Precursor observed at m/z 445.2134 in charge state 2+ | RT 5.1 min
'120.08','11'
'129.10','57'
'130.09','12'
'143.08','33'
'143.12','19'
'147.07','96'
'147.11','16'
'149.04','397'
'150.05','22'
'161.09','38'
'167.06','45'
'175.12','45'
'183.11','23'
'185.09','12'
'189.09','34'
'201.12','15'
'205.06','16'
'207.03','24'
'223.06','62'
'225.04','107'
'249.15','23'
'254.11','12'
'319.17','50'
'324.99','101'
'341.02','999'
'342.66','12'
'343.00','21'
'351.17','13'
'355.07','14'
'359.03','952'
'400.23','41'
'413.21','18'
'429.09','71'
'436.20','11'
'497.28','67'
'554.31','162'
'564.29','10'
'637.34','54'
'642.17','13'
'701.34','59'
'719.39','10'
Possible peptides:
1. STM[+15.9949]GPPQR, good
PTMs: oxidation on M3 | Elemental formula: C35H60N12O13S | Calculated mass: 888.4124 Da | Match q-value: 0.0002
Assignments: 161.09 (a2), 175.12 (y1), 189.09 (b2), 249.15 (y4 2+), 319.17 (y6-CH4SO 2+), 342.66 (y6-NH3 2+), 351.17 (y6 2+), 400.23 (y3), 413.21 (precursor-CH4SO 2+), 436.20 (precursor-H2O 2+), 497.28 (y4), 554.31 (y5), 637.34 (y6-CH4SO), 701.34 (y6)

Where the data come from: Species of origin: Arabidopsis thaliana. Proteolysis: trypsin. Tandem mass spectra were obtained on Orbitrap Exploris 480 by means of HCD fragmentation.